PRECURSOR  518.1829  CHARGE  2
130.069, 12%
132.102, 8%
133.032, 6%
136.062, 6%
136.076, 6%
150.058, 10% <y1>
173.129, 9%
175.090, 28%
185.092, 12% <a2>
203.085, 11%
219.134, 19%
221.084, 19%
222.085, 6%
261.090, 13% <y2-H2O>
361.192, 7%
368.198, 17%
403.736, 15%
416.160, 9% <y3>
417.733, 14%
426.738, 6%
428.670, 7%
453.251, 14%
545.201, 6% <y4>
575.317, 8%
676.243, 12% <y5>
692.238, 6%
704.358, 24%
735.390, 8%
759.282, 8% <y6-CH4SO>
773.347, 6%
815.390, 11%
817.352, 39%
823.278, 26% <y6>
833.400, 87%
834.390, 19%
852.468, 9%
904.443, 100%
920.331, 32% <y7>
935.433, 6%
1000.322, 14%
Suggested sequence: DPM[Oxidation]MEHEM (50%); else DPMM[Oxidation]EHEM (45%)
The site of the modification is ambiguous.
From protein: Catenin beta-1 (CTNNB1, P35222); Position in protein: 732-739; Protein's organism: Homo sapiens
Probable co-eluting peptide: MAEERAESL (2+, m/z 518.24): 132.102 y1, 203.085 b2, 219.134 y2, 575.317 y5, 704.358 y6, 817.352 b7, 833.400 y7, 904.443 y8

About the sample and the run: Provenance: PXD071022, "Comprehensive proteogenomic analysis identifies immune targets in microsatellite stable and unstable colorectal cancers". The sample was prepared from Homo sapiens. HLA class I immunopeptidomics of primary colorectal tumours was combined with matched RNA-seq. The aim was to find tumour-associated and aberrantly expressed tumour-specific antigens, and to test whether microsatellite-stable tumours are antigen poor compared with microsatellite-unstable ones. Each tumour gave one immunoprecipitation, injected twice. Experimental condition: material: primary tumor tissue (rectum); clinical group: rectum adenocarcinoma; extract: HLA class I peptides (W6/32 immunoprecipitation). Digestion: none; peptides measured without protease treatment. The instrument used was Orbitrap Ascend.